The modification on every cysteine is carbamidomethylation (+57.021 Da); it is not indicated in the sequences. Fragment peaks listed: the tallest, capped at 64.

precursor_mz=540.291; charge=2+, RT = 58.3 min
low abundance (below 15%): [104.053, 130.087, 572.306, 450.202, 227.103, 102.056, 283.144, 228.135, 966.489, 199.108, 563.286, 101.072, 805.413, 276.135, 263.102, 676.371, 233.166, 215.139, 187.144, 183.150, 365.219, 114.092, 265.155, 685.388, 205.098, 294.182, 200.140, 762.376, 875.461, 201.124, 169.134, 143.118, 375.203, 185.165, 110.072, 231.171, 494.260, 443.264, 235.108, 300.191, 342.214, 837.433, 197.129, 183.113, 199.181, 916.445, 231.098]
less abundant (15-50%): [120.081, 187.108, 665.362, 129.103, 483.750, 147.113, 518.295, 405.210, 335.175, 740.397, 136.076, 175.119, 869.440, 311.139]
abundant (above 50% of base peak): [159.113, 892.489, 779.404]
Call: LPEFVEAFK (prob. 0.99)
Modifications: none
Order not shown by the fragments: F4-V5
Marked peaks:
147.11: y1
294.18: y2
365.22: y3
494.26: y4
740.40: y6
869.44: y7
966.49: y8
483.75: y8²⁺
129.10: y1-H2O
130.09: y1-NH3
183.15: a2
102.06: immonium E
120.08: immonium F

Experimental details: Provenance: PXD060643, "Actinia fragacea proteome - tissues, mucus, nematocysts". The sample analysed here came from Actinia fragacea. Conditions of this sample: extract: SDT buffer protein extract, trypsin digest. Proteolytic enzyme: trypsin. Run on Q Exactive HF, fragmented with HCD.